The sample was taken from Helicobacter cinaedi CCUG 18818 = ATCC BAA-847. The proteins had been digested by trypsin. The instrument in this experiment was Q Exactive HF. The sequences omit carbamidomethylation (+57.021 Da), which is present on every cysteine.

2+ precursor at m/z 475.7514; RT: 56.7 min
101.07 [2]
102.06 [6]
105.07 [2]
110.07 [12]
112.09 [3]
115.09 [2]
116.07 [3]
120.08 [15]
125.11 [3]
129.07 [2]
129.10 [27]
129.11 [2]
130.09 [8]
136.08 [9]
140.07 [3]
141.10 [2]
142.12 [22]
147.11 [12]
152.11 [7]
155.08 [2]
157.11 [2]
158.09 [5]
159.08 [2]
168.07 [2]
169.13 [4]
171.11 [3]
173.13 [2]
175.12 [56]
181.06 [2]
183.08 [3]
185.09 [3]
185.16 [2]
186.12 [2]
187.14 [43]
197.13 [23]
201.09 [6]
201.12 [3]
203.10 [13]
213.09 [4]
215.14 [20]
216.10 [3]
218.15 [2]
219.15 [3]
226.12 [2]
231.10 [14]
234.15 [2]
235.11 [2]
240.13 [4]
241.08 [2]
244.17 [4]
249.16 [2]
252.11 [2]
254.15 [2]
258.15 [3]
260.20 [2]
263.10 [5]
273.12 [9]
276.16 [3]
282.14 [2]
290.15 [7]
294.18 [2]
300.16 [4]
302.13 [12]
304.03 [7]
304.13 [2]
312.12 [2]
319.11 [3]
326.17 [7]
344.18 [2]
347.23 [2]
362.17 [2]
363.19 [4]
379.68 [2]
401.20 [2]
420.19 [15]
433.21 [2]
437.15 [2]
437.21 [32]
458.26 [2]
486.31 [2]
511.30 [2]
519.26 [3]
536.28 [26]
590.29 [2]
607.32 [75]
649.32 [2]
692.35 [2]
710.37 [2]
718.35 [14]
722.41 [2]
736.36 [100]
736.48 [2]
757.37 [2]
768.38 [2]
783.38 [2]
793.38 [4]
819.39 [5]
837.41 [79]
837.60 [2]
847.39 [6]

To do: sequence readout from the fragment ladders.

Precursor at m/z 475.7514 and 2+, hence neutral mass 949.488 Da.

y series read C-terminus first; origin at water plus a proton (19.018):
y1 175.12: +156.10 = R
y2 290.15: +115.03 = D
y3 437.21: +147.06 = F
y4 536.28: +99.07 = V
y5 607.32: +71.04 = A
y6 736.36: +129.04 = E
y7 837.41: +101.05 = T
From the final y ion to the whole peptide (MH+): 113.09 = L/I

b ladder from the N-terminus, baseline proton = 1.007:
b2 215.14: +214.13 = tentatively L/I + T, order unknown
b3 344.18: +129.04 = E

The peptide that matches is ITEAVFDR, with a calculated mass of 949.487 Da. Caveat: nothing in these steps tells L from I.

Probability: 99%
Matched peaks: {"y1 +R": 175.12, "y2 +D": 290.15, "y3 +F": 437.21, "y4 +V": 536.28, "y5 +A": 607.32, "y6 +E": 736.36, "y7 +T": 837.41, "b2 +IT": 215.14, "b3 +E": 344.18, "y1-H2O": 157.11, "y1-NH3": 158.09, "y2-NH3": 273.12, "y3-NH3": 420.19, "y4-NH3": 519.26, "y5-NH3": 590.29, "y6-H2O": 718.35, "y7-H2O": 819.39, "b2-H2O": 197.13, "b3-H2O": 326.17, "a2": 187.14, "internal AV": 171.11, "internal EA-H2O": 183.08, "internal EA": 201.09, "internal TE-CO": 203.10, "internal TE-H2O": 213.09, "internal TE": 231.10, "internal FD-CO": 235.11, "internal FD": 263.10, "internal EAV-H2O": 282.14, "internal EAV": 300.16, "internal TEA": 302.13, "internal VFD": 362.17, "internal TEAV": 401.20, "internal AVFD": 433.21, "E immonium": 102.06, "R-NH3 immonium": 112.09, "F immonium": 120.08, "R immonium": 129.11}